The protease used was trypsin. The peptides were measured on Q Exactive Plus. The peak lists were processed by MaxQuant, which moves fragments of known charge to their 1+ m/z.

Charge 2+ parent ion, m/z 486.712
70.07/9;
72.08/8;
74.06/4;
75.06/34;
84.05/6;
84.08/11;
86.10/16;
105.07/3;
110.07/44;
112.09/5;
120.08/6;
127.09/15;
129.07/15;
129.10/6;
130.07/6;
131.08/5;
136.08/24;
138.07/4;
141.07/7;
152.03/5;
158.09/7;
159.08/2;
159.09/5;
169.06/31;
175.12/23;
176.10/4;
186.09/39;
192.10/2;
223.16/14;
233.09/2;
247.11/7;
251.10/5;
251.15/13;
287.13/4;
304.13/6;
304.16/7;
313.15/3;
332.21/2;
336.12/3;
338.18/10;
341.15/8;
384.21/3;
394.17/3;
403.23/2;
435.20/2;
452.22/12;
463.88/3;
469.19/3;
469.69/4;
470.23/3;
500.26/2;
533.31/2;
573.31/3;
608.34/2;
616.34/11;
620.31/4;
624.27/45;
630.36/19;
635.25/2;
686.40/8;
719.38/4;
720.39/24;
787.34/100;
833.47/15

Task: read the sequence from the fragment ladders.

Precursor m/z 486.712, charge 2+, neutral mass 971.409 Da.

y ladder as read from the C-terminus, with water plus a proton (19.018) as the base:
y1 175.12: +156.10 = R
y2 338.18: +163.06 = Y
y3 452.22: +114.04 = N
y4 624.27: +172.05 = D(+57.02)
y5 787.34: +163.07 = Y
Subtracting the last y ion from MH+: 185.08 = a gap, perhaps A + N, or G + Q

Stepping through the b ions from the N-terminus, beginning from a proton (1.007):
b2 186.09: +185.08 = a gap, perhaps A + N, or G + Q
b ion 635.25: +449.16 = a gap (residues unknown)
Delta mass, final b ion to full peptide (MH+ minus water): 319.16 = a gap, perhaps R + Y

The steps fix (185.08 Da)YD[+57.0215]NYR, where a mass stands for residues that they leave open.

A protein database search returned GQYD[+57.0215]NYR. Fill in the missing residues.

The gap of 185.08 is GQ, calculated 185.080.
Whole peptide: calculated 971.410 Da, measured 971.409.

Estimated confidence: 0.90
Explained peaks:
175.12: y1
338.18: y2
452.22: y3
624.27: y4
787.34: y5
394.17: y5++
186.09: b2
635.25: b5
435.20: y3-NH3
304.13: y4-NH3++
169.06: b2-NH3
158.09: a2
336.12: internal YD[+57.0215]
84.05: imm Q-NH3
112.09: imm R-NH3
136.08: imm Y